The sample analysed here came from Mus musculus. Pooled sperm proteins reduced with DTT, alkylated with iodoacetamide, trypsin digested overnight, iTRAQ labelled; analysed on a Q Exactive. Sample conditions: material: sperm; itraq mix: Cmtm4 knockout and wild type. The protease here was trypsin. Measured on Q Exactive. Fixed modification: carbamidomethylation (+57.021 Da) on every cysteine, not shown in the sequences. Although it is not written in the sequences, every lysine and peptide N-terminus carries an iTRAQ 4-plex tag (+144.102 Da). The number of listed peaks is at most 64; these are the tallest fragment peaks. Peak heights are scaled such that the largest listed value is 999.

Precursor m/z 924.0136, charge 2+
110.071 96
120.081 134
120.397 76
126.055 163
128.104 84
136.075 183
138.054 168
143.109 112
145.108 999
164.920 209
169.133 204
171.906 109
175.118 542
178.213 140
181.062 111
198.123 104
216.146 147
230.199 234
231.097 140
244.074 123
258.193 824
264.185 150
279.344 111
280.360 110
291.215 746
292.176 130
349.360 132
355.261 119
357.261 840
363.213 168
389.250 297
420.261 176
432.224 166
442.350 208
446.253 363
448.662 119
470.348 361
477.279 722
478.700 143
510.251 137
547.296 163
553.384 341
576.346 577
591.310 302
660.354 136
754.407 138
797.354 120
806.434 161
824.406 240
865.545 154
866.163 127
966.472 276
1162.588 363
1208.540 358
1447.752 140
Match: IVLTNPVCTEVGEK
Estimated confidence: confident
PTMs: only the fixed ones
Monoisotopic mass: 1846.0114 Da
Share of listed intensity explained: 51%
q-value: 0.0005
Neutral mass: 1846.013 Da
Fragment assignments: cleaved tag = 145.108, a1 = 230.199, internal-TE = 231.097, b1 = 258.193, y1 = 291.215, b2 = 357.261, y2 = 420.261, a3 = 442.350, b3 = 470.348, y3 = 477.279, b4-18 = 553.384, y4 = 576.346, y6 = 806.434, y7 = 966.472, y9 = 1162.588